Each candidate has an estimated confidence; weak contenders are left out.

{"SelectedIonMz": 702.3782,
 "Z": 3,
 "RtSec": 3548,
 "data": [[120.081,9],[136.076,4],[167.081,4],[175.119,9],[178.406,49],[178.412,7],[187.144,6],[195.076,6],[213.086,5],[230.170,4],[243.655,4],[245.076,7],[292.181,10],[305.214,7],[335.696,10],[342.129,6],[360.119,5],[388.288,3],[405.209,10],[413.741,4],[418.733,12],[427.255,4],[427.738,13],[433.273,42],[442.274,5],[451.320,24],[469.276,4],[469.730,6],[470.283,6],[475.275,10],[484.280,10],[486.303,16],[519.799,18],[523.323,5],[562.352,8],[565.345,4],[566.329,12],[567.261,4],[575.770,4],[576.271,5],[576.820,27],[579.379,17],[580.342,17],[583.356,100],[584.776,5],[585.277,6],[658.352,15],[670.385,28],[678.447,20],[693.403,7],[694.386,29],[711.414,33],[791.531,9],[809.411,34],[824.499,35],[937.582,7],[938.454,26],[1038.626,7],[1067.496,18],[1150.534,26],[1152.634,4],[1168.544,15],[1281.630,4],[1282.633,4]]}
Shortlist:
#1 (tmtpro)-QFNDEETLLQPPLTR	confident
Elemental formula: C87[13C]7H150N22[15N]2O30; Explained intensity: 55%; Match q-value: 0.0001; Measured neutral mass: 2104.113 Da; Residues the ladder does not order: P12-T14
Fragment assignments: {"583.36": "y5", "433.27": "b1", "824.50": "y7", "809.41": "b4", "711.41": "y6", "694.39": "b3", "938.45": "b5", "1150.53": "b7-H2O", "1067.50": "b6", "580.34": "b2", "486.30": "y4", "1168.54": "b7", "566.33": "y5-NH3", "292.18": "y5^2+", "175.12": "y1", "120.08": "imm(F)", "937.58": "y8", "305.21": "tag ion", "1038.63": "y9", "693.40": "y6-H2O", "245.08": "int(DE)", "1282.63": "b8 M+1", "469.28": "y4-NH3", "1281.63": "b8", "565.35": "y5-H2O", "243.66": "y4^2+"}

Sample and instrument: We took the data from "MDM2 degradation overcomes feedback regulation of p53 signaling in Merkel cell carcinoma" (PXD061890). The sample under study is from Homo sapiens. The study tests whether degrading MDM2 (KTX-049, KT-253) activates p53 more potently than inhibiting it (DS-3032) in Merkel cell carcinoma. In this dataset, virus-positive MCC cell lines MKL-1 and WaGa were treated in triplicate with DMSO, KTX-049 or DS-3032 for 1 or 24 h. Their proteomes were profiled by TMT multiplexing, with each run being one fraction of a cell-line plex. The protease here was trypsin. Instrument: Orbitrap Fusion Lumos; fragmentation: HCD.